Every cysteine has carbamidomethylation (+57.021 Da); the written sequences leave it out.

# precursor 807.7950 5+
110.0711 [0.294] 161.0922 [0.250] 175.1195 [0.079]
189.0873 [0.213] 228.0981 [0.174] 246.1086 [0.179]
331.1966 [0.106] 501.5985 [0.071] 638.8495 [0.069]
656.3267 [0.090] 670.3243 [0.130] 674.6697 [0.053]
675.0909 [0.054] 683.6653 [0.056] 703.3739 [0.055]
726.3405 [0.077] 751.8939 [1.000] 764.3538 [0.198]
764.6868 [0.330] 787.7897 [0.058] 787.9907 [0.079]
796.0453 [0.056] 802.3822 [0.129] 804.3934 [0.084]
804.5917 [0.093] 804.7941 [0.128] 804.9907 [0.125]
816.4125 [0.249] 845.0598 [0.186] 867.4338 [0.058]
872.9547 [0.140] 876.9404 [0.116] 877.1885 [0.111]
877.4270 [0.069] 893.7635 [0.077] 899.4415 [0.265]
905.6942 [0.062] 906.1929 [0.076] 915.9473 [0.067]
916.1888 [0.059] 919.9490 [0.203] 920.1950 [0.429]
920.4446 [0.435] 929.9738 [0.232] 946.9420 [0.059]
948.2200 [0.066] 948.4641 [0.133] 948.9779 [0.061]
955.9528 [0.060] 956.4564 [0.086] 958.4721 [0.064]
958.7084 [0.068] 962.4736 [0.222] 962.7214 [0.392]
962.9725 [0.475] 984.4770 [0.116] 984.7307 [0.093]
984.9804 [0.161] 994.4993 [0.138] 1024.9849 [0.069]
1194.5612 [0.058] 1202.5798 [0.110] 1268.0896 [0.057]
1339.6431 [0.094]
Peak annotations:
imm H: 110.07
a(2): 161.09
y(1): 175.12
b(2): 189.09
b(3)-18: 228.10
b(3): 246.11
y(13)^3: 501.60
y(11)^2: 638.85
b(13)^2: 670.32
y(12)^2: 703.37
b(21)^3: 726.34
y(13)^2: 751.89
b(22)^3: 764.35
b(22)^3 M+1: 764.69
y(21)^3: 796.05
p-17^5: 804.39
p-17^5 M+1: 804.59
p-17^5 M+2: 804.79
p-17^5 M+3: 804.99
y(14)^2: 816.41
b(24)^3: 845.06
y(15)^2: 872.95
b(25)^3: 877.43
y(24)^3: 899.44
y(16)^2: 929.97
b(19)-18^2: 946.94
b(19)^2: 955.95
b(19)^2 M+1: 956.46
y(17)^2: 994.50
b(12): 1202.58
b(13): 1339.64
Putative IDs:
  TSGIGDSRPPSFHPNVSSSHENLEPETETESVVSLRR: 90%
Mods: none | Theoretical neutral mass: 4033.9366 Da | Mass error: +0.5 ppm

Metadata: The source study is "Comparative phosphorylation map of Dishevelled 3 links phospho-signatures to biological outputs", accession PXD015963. Species: Homo sapiens. Sample details: strain: HEK293T; material: cells, anti-FLAG immunoprecipitate (DVL3 gel band); genotype: FLAG-DVL3 overexpression; treatment: control (empty vector pcDNA3); extract: TiO2 phosphopeptide enrichment. Digestion enzyme: trypsin. MS2 spectra: HCD, acquired on LTQ Orbitrap Elite.